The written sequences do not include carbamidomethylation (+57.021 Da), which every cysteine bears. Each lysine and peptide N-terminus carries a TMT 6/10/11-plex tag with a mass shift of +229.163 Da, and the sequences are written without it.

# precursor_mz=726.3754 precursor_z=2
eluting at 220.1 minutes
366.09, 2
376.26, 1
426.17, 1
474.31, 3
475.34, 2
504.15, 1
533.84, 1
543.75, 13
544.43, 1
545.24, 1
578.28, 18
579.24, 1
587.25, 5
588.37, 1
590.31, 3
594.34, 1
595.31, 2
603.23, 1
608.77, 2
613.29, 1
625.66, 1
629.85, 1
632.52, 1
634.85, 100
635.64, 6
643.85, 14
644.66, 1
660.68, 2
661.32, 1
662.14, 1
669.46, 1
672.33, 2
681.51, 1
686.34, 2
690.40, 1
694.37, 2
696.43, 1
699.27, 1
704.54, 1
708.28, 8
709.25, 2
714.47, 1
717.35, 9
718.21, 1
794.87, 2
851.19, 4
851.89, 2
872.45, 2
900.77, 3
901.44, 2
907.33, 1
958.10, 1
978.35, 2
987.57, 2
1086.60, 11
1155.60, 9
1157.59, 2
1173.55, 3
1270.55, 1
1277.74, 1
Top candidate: ELAEAEDVSIF (0.99)
Molecular formula: C62[13C]4H103N12[15N]O23
Calculated mass: 1450.7394 Da
Error: -2.2 ppm
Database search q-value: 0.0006
Specificity: one end was not made by the enzyme
Order not fixed by the main ion series: E1-E6, D7-V8, I10-F11
Peak annotations: 872.45 -> b6 | 1086.60 -> b8 | 1173.55 -> b9 | 1155.60 -> b9-H2O | 717.35 -> prec-H2O^2+

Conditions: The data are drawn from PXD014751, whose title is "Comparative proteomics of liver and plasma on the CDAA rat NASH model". Sample source (organism): Rattus norvegicus. Conditions of this sample: strain: Han Wistar (RjHan:WI); time: 12 weeks on diet; diet: CDAA and CSAA animals mixed in one TMT plex. The protease here was trypsin. Tandem mass spectra were obtained on Orbitrap Fusion Lumos by means of CID fragmentation. MS2 resolution: low (0.5 m/z tolerance).